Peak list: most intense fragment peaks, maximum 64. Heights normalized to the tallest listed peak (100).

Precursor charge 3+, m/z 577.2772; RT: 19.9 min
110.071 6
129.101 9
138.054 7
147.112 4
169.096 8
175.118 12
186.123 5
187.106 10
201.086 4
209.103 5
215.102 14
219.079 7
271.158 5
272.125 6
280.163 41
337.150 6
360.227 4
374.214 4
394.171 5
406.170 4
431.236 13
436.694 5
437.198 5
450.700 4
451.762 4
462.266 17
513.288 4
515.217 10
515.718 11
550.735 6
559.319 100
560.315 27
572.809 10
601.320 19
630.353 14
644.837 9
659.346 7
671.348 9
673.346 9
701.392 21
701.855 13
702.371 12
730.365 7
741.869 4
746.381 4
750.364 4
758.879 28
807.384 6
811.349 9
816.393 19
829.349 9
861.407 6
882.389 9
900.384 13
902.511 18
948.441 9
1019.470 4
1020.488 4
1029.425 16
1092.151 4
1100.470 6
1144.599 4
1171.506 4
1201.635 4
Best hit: not identified
Measured neutral mass: 1728.810 Da

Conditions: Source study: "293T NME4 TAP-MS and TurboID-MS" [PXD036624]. Species: Homo sapiens. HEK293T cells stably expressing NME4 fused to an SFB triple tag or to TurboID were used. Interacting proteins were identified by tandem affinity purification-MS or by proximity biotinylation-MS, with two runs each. The sample: strain: HEK293T; material: cells; treatment: bait: NME4. Protease: trypsin. Instrument = Q Exactive HF; fragmentation = HCD.